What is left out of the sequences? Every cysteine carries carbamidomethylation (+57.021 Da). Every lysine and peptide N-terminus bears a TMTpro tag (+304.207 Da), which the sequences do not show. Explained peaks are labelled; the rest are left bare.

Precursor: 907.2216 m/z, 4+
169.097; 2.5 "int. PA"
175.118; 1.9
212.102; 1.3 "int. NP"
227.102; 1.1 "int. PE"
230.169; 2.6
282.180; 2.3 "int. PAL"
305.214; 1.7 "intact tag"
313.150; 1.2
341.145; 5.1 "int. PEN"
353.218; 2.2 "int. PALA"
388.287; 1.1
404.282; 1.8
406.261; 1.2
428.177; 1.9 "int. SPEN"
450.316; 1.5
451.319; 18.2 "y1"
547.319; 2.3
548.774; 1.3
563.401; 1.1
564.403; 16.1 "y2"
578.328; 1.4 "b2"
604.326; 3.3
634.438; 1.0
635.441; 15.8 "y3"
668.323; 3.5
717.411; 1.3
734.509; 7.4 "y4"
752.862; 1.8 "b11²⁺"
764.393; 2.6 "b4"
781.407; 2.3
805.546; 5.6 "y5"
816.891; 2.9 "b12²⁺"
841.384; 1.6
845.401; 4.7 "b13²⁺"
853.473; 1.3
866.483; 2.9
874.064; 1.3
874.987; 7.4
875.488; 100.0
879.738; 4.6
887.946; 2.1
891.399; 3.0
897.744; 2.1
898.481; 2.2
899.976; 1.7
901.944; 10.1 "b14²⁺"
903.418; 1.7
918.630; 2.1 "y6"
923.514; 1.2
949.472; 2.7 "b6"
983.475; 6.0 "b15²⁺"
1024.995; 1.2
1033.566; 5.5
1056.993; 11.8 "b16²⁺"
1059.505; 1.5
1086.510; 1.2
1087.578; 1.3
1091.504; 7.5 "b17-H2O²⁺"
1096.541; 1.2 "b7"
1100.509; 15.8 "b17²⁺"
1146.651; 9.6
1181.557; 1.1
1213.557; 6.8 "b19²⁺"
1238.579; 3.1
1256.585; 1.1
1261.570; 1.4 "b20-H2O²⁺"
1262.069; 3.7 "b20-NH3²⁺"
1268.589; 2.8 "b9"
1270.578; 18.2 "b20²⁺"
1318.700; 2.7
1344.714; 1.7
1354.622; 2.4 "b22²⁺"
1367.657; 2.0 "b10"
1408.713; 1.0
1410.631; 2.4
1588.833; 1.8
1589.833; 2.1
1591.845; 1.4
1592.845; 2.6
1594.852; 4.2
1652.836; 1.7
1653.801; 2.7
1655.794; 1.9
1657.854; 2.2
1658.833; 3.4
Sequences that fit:
1. CIGEGQFGDVHQGIYM(+15.99)SPENPALAVAIK (firm, 99%)
Modifications: oxidation on M16
Elemental formula: C148[13C]14H255N37[15N]4O48S2
Calculated monoisotopic mass: 3624.8566 Da
Cleavages seen: 21 of 27
Taxon: Homo sapiens
Measured neutral mass: 3624.857 Da
Order taken from the database: C1-I2, G3-E4, G5-Q6, G8-D9, P18-E19, P21-A22

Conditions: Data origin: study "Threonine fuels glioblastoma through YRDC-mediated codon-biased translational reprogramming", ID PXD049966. Organism of origin: Homo sapiens. Experimental condition: strain: GSC456; material: glioblastoma stem cells; health: glioblastoma; fraction: 04. Protein cleavage by trypsin. Fragmentation by HCD; spectra measured on Orbitrap Fusion Lumos.